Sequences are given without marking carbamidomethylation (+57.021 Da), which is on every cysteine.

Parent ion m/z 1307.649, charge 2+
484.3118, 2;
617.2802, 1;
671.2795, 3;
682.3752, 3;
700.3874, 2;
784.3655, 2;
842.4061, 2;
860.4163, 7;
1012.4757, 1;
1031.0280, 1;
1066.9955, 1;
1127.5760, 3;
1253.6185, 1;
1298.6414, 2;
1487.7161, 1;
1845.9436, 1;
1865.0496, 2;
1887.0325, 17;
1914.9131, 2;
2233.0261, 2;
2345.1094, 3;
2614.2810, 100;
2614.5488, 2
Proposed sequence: GVILTSECPGIFSAGLDLLEM[Oxidation]YGR
Probability correct: 90%
Modified residues: oxidation on M21
Molecular formula: C115H184N28O37S2
Theoretical neutral mass: 2613.2819 Da
Share of listed intensity explained: 82%
Backbone bonds with an ion: 9 of 23
Source protein: Enoyl-CoA delta isomerase 1, mitochondrial (Eci1, P42125)
Location: 80-103
Protein's organism: Mus musculus
Precursor neutral mass: 2613.283 Da
Ion assignments: 484.3118 -> b5, 671.2795 -> y5, 682.3752 -> b7-H2O, 700.3874 -> b7, 784.3655 -> y6, 842.4061 -> b8-H2O, 860.4163 -> b8, 1012.4757 -> y8, 1127.5760 -> b11, 1253.6185 -> y11, 1298.6414 -> parent-H2O²⁺, 1487.7161 -> y13, 1914.9131 -> y17, 2345.1094 -> y21, 2614.2810 -> parent

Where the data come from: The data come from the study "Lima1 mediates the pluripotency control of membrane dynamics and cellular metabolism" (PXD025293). Sample species: Mus musculus. Experimental condition: treatment: proximity-dependent biotinylation of Lima1 interactors; extract: anti-biotin antibody enrichment of biotinylated peptides. The proteins had been digested by trypsin. The peptides were measured on timsTOF Pro. These are deconvoluted peaks, so an ion of higher charge, the precursor included, can appear at its 1+ m/z.